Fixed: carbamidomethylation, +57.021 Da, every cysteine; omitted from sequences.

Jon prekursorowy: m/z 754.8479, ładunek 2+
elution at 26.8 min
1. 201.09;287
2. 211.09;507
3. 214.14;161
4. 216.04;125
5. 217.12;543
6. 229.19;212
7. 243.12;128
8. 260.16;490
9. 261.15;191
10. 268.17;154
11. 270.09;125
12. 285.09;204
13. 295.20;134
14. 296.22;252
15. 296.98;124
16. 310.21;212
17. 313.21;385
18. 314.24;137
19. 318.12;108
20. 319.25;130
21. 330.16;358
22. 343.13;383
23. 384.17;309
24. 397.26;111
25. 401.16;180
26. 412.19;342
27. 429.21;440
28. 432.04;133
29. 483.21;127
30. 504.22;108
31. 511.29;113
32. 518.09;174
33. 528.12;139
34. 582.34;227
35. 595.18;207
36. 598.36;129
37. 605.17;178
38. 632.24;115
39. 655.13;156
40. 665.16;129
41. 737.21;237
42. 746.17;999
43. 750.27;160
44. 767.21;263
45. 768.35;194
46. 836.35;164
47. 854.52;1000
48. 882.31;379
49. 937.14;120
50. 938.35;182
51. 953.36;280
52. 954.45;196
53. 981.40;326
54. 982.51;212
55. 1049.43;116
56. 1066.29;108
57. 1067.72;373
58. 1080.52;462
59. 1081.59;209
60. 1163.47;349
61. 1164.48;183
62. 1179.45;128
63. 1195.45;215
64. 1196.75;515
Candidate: SEEPLVSGDYNGNK
Chance of being right: 99%
Mods: none; Molecular formula: C63H97N17O26; Error: +1.4 ppm; Share of listed intensity explained: 36%; Bond coverage: 8 of 13; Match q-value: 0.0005; Source protein: Glyceraldehyde-3-phosphate dehydrogenase 1 (gapA, P09124); Protein positions: 276-289; Precursor neutral mass: 1507.681 Da; Specificity: one end was not made by the enzyme
Peak annotations: 217.12 [b(2)]; 243.12 [y(2)-H2O]; 318.12 [y(3) or a(3)]; 384.17 [y(7)^2]; 432.04 [y(4)]; 528.12 [a(5)]; 582.34 [y(11)^2]; 595.18 [y(5)]; 655.13 [b(6)]; 746.17 [precursor-H2O^2]; 750.27 [y(7)-NH3]; 767.21 [y(7)]; 836.35 [y(8)-H2O]; 854.52 [y(8)]; 953.36 [y(9)]; 954.45 [y(9) 13C]; 1049.43 [y(10)-NH3 or a(10)]; 1066.29 [y(10)]; 1163.47 [y(11)]; 1164.48 [y(11) 13C]

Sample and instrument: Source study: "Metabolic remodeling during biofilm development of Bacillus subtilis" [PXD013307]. The sample derives from Bacillus subtilis subsp. subtilis NCIB 3610 = ATCC 6051 = DSM 10. Experimental condition: strain: NCIB 3610; material: pellicle biofilm cells; time: 32 h. Digestion of the proteins employed trypsin. Fragmentation | HCD. Low-resolution MS/MS; allow 0.5 m/z on fragment masses.